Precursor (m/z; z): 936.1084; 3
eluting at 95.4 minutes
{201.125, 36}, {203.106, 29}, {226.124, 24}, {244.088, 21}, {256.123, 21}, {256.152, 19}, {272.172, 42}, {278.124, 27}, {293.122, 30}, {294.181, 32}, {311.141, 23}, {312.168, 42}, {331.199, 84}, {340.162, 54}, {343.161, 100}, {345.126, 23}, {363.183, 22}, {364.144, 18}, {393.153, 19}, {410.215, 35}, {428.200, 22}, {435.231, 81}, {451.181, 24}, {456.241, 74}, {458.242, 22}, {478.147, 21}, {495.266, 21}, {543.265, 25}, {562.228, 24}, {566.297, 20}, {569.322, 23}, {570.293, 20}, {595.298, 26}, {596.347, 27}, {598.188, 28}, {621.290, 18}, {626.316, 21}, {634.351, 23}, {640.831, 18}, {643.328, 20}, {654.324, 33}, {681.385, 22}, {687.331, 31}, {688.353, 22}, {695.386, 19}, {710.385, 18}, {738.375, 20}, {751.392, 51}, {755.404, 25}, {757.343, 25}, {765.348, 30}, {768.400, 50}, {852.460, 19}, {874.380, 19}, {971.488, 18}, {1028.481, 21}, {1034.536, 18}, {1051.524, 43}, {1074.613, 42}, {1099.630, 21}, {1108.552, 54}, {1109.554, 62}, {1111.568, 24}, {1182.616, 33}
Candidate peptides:
- VQDIIWSQEEPQNMGPWSFVYPR - very likely, 90%
Modifications: none | Elemental formula: C129H184N32O37S | Theoretical neutral mass: 2805.3221 Da | Error: -6.7 ppm | Backbone bonds with an ion: 10 of 22 | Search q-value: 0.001 | Protein match: 2-oxoadipate dehydrogenase complex component E1 (Dhtkd1, Q4KLP0) | Organism: Rattus norvegicus | Precursor neutral mass: 2805.303 Da | Residues the ladder does not order: V1-D3, S7-M14, P16-W17, F19-V20, P22-R23
Fragment assignments:
- 272.172: y(2)
- 435.231: y(3)
- 681.385: y(5)
- 768.400: y(6)
- 1051.524: y(8)
- 1108.552: y(9)
- 343.161: b(3)
- 456.241: b(4)
- 569.322: b(5)
- 755.404: b(6)
- 751.392: y(6)-NH3
- 738.375: b(6)-NH3
- 340.162: int. PQN
- 1109.554: y(9) M+1

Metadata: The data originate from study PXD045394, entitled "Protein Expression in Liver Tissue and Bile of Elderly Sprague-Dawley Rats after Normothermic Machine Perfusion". Sample origin: Rattus norvegicus. Liver tissue homogenized and lyophilized; bile after 6 h perfusion; FASP digestion and desalting; nanoHPLC (UltiMate 3000) coupled to ESI-QTOF Impact II; ProteinScape label-free quantification, emPAI for bile. Recorded for this sample: strain: Sprague-Dawley; material: liver tissue. Enzymatic digestion was performed using trypsin. What were the spectra measured on? impact II.